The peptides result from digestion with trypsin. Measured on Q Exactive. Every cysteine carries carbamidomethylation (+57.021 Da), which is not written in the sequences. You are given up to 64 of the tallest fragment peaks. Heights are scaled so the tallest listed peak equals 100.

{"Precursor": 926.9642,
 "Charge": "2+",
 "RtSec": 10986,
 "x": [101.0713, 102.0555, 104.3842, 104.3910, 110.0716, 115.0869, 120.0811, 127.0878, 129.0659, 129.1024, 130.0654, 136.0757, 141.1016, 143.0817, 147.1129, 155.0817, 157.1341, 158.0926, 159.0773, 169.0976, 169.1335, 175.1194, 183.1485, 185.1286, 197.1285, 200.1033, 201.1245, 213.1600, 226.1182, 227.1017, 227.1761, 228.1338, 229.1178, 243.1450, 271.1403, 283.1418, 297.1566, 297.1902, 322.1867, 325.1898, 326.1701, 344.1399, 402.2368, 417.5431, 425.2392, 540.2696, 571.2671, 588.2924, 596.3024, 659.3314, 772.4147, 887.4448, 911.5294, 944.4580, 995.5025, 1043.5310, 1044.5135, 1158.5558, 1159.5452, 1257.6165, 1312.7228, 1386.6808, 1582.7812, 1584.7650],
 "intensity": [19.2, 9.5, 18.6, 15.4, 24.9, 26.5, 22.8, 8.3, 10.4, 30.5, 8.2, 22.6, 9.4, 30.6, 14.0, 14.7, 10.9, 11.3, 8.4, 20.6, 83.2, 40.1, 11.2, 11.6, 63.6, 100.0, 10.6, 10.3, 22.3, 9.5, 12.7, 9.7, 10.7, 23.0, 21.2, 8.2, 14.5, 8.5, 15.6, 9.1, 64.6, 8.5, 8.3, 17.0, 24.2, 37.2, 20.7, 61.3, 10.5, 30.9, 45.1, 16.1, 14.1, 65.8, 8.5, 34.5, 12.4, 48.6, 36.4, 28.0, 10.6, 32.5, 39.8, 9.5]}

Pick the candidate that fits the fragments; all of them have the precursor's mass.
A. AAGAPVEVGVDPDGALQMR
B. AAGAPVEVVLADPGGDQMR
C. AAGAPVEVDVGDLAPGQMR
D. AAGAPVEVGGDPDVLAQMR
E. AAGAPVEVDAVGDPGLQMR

Candidate C: AAGAPVEVDVGDLAPGQMR.

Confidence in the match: confident
What each peak is: 101.07: immonium Q, 102.06: immonium E, 115.09: a2, 127.09: internal PG-CO, 129.07: internal AG, 141.10: internal AP-CO, 143.08: b2, 155.08: internal PG, 157.13: internal LA-CO, 158.09: y1-NH3, 169.10: internal AP, 169.13: internal PV-CO, 175.12: y1, 185.13: internal LA, 197.13: internal PV, 200.10: b3, 201.12: internal VE-CO, 226.12: internal GAP, 229.12: internal VE, 243.15: a4, 271.14: b4, 283.14: internal PGQ, 297.16: internal AGAP, 325.19: internal GAPV, 326.17: internal PVE, 425.24: internal PVEV, 540.27: internal PVEVD, 571.27: y5-NH3, 588.29: y5, 596.30: b7, 659.33: y6, 772.41: y7, 887.44: y8, 944.46: y9, 1043.53: y10, 1158.56: y11, 1257.62: y12, 1386.68: y13, 1582.78: y15